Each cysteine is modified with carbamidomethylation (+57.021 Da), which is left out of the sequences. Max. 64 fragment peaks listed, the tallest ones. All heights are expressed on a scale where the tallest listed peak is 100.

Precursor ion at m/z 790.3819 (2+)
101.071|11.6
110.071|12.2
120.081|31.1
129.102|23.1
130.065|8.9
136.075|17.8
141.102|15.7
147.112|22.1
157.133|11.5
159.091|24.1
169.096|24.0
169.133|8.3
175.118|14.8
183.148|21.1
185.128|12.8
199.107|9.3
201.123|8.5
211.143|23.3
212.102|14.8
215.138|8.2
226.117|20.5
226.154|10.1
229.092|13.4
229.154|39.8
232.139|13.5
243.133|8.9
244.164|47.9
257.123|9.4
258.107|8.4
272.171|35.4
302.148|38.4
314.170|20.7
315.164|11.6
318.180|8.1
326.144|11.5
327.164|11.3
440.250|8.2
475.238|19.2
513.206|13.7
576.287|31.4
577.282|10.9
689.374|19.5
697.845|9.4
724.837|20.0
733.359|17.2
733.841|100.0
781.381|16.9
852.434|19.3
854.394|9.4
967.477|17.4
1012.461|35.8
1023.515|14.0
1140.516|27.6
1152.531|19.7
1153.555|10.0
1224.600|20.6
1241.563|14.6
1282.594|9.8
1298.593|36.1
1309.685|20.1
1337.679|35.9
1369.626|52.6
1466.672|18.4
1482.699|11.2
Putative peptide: IPAGTQCYITGWGR
Probability correct: 90%
Runners-up: n/a
Calculated mass: 1578.7613 Da
Precursor error: -7.6 ppm
Intensity explained: 49%
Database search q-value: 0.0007
Source protein: Chymotrypsinogen B-like (LOC116307993, A0A6P8J8U4)
Position in protein: 145-158
Observed mass: 1578.749 Da
Stretches of unproven order: G11-W12
Annotated peaks:
101.071: imm Q
136.075: imm Y
141.102: int PA-CO
159.091: imm W
169.096: int PA
175.118: y1+
183.148: a2+
211.143: b2+
215.138: int IT
226.117: int PAG
232.139: y2+
327.164: int PAGT
440.250: b5+
475.238: y4+
576.287: y5+
689.374: y6+
724.837: y13-H2O++
733.841: y13++
781.381: prec-H2O++
852.434: y7+
1012.461: y8+
1140.516: y9+
1241.563: y10+
1298.593: y11+
1369.626: y12+
1466.672: y13+

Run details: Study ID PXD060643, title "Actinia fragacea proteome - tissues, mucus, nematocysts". Taxonomy: Actinia fragacea. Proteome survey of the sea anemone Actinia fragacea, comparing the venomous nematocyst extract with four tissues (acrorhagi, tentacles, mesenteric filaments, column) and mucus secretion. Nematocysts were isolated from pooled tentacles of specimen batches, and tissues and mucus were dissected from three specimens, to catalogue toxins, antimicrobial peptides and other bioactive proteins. The sample: extract: SDT buffer protein extract, trypsin digest. Peptides were produced with trypsin as the protease. Fragmentation by HCD; spectra measured on Q Exactive HF.